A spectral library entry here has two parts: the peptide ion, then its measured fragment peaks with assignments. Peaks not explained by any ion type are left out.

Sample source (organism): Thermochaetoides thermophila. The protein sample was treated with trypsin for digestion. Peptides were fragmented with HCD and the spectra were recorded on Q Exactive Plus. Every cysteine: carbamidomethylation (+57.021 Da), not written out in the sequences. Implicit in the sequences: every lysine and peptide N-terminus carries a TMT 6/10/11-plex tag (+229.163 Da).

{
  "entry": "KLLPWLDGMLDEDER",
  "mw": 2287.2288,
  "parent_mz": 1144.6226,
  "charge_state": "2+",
  "peaks": [[112.086,21,"imm. R-NH3"],[158.092,25,"y1-NH3"],[175.119,255,"y1"],[230.170,252,"intact tag"],[245.076,22,"int(DE)"],[286.149,25,"y2-H2O"],[287.135,25,"y2-NH3"],[304.161,774,"y2"],[419.188,72,"y3"],[530.217,23,"y4-H2O"],[548.230,344,"y4"],[559.431,112,"a1"],[587.427,473,"b1"],[646.232,22,"y5-NH3"],[662.921,53,"b7^2"],[663.257,37,"y5"],[672.516,119,"a2"],[691.432,92,"b8^2"],[700.511,461,"b2"],[756.954,45,"b9^2"],[776.343,26,"y6"],[785.600,163,"a3"],[813.594,737,"b3"],[907.379,30,"y7"],[947.378,28,"y8-NH3"],[964.402,999,"y8"],[993.046,25,"b13^2"],[1057.556,24,"b14^2"],[1068.729,36,"a5"],[1079.425,61,"y9"],[1096.729,61,"b5"],[1135.615,64,"precursor-H2O^2"],[1136.111,157,"precursor-NH3^2"],[1192.513,40,"y10"],[1209.806,45,"b6"],[1324.837,412,"b7"],[1378.591,31,"y11"],[1475.645,326,"y12"],[1588.721,65,"y13"],[1701.813,27,"y14"],[1741.015,35,"b11"]]
}
Confidence: very high

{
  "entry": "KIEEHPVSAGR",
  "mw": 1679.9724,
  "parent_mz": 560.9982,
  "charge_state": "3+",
  "peaks": [[110.071,237,"imm. H"],[112.086,51,"imm. R-NH3"],[175.119,291,"y1"],[230.169,220,"intact tag"],[293.668,82,"y6^2"],[294.217,120,"b1^2"],[390.208,173,"y4"],[415.279,228,"b3^2"],[479.801,570,"b4^2"],[489.277,96,"y5"],[548.331,656,"b5^2"],[554.993,221,"precursor-H2O^3"],[586.329,999,"y6"],[596.857,77,"b6^2"],[723.386,235,"y7"],[829.552,94,"b3"],[852.428,112,"y8"],[958.595,190,"b4"],[981.469,86,"y9"],[1094.555,102,"y10"],[1095.656,94,"b5"]]
}
Confidence: very high

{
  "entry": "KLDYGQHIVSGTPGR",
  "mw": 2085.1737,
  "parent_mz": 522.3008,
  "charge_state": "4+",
  "peaks": [[110.071,443,"imm. H"],[158.092,18,"y1-NH3"],[175.119,83,"y1"],[230.170,46,"intact tag"],[312.166,117,"y3-NH3"],[329.192,56,"y3"],[408.272,121,"b3^2"],[434.251,168,"b7^3"],[471.947,36,"b8^3"],[487.262,77,"y5"],[489.804,23,"b4^2"],[518.316,111,"b5^2"],[556.283,28,"y6-H2O"],[574.294,414,"y6"],[582.344,999,"b6^2"],[642.367,23,"b7-NH3^2"],[650.874,316,"b7^2"],[655.351,37,"y7-H2O"],[673.362,612,"y7"],[786.446,97,"y8"],[1035.626,16,"b5"],[1163.682,53,"b6"]]
}
Confidence: very high

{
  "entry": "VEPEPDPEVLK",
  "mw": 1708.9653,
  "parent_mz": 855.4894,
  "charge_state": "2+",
  "peaks": [[199.107,25,"int(EP-CO)"],[213.086,22,"int(PD)"],[227.102,44,"int(EP)"],[230.170,307,"intact tag"],[301.243,122,"a1"],[326.171,28,"int(PEV)"],[329.238,232,"b1"],[376.275,279,"y1"],[407.764,39,"y5^2"],[430.285,123,"a2"],[439.181,40,"int(PEPD)"],[458.280,581,"b2"],[489.359,164,"y2"],[513.804,16,"y7^2"],[538.249,16,"int(PDPEV)"],[555.332,34,"b3"],[588.427,96,"y3"],[656.380,72,"a4"],[684.375,241,"b4"],[717.473,15,"y4"],[814.522,999,"y5"],[846.484,72,"precursor-H2O^2"],[878.443,27,"b6-H2O"],[896.454,691,"b6"],[929.548,24,"y6"],[1026.601,264,"y7"],[1122.551,72,"b8"],[1155.644,17,"y8"],[1193.624,18,"a9"],[1221.620,47,"b9"],[1252.696,300,"y9"],[1334.699,46,"b10"],[1363.737,32,"y10-H2O"],[1381.740,56,"y10"]]
}
Confidence: very high